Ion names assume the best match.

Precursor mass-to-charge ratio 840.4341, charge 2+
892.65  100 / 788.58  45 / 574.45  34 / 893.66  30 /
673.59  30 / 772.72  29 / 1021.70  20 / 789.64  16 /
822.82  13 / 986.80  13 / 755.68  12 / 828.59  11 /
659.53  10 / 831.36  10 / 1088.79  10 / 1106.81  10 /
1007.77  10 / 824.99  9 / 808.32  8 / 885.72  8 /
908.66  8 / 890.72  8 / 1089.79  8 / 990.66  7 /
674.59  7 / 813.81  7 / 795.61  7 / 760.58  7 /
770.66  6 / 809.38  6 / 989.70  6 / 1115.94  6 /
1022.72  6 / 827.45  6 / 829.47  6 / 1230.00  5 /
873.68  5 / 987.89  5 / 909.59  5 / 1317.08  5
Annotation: 574.45: y5; 673.59: y6; 674.59: y6 iso1; 755.68: y7-NH3; 772.72: y7; 795.61: b7; 885.72: y8; 890.72: b8-H2O; 908.66: b8; 909.59: b8 iso1; 986.80: y9; 987.89: y9 iso1; 989.70: b9-H2O; 990.66: b9-NH3; 1007.77: b9; 1088.79: b10-H2O; 1106.81: b10; 1115.94: y10; 1230.00: y11
Best hit: YSLSNETLVVN[Deamidated]GVQR, probability 0.75 / YSLSNETLVVNGVQ[Deamidated]R, probability 0.20
Localization is not certain.

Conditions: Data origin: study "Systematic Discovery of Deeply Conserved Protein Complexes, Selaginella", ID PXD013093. Sample organism: Selaginella moellendorffii. Conditions of this sample: run type: fraction series; material: green tissue; extract: native protein extract, size exclusion chromatography; fraction: SEC fraction 23. The digestion used trypsin. Spectra from Orbitrap Fusion Lumos. Expect fragment mass errors of up to 0.5 m/z.